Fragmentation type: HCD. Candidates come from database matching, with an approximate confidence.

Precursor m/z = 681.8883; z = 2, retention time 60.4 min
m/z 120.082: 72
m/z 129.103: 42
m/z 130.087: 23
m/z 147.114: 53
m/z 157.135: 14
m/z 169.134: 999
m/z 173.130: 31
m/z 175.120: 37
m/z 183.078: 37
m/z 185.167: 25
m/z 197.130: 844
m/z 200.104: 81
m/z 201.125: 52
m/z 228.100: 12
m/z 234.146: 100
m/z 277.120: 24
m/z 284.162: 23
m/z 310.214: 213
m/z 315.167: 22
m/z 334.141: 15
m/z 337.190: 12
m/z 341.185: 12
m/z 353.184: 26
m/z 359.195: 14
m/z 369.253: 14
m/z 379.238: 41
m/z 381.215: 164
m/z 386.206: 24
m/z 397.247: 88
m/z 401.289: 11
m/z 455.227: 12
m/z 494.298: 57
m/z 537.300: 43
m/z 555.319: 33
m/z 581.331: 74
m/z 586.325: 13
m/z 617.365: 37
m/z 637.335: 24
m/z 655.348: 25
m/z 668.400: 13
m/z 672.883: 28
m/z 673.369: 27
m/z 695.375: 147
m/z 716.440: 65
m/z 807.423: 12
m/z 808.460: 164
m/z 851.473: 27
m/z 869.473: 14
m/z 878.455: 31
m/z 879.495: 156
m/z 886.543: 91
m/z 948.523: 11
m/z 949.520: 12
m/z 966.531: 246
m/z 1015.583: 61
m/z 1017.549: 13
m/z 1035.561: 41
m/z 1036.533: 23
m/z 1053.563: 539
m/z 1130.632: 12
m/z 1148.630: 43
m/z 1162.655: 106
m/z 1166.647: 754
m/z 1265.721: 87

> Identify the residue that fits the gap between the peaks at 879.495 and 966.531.
The observed gap, 87.036, agrees with the residue mass of serine (S), 87.032.

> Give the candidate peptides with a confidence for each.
{"PVLSSALNSIFSK": "99%"}

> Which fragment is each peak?
120.08 imm(F) | 129.10 y1-H2O | 130.09 y1-NH3 | 147.11 y1 | 169.13 a2 | 173.13 internal-LS-CO | 197.13 b2 | 201.13 internal-LS | 234.15 y2 | 310.21 b3 | 315.17 internal-LNS | 359.20 internal-LSSA | 369.25 a4 | 379.24 b4-H2O | 381.22 y3 | 386.21 internal-SALN | 397.25 b4 | 494.30 y4 | 537.30 b6-H2O | 555.32 b6 | 581.33 y5 | 668.40 b7 | 672.88 p-H2O^2 | 673.37 p-NH3^2 | 695.38 y6 | 808.46 y7 | 851.47 b9-H2O | 869.47 b9 | 879.50 y8 | 948.52 y9-H2O | 949.52 y9-H2O M+1 | 966.53 y9 | 1035.56 y10-H2O | 1036.53 y10-NH3 | 1053.56 y10 | 1148.63 y11-H2O | 1166.65 y11 | 1265.72 y12

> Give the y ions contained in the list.
y1, y2, y3, y4, y5, y6, y7, y8, y9, y10, y11 and y12.

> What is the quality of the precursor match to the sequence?
Against the calculated m/z of 681.8850, the error is +4.8 ppm.

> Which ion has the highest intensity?
m/z 169.134, ion a2, the first 2 residues (PV), charge 1+, minus CO.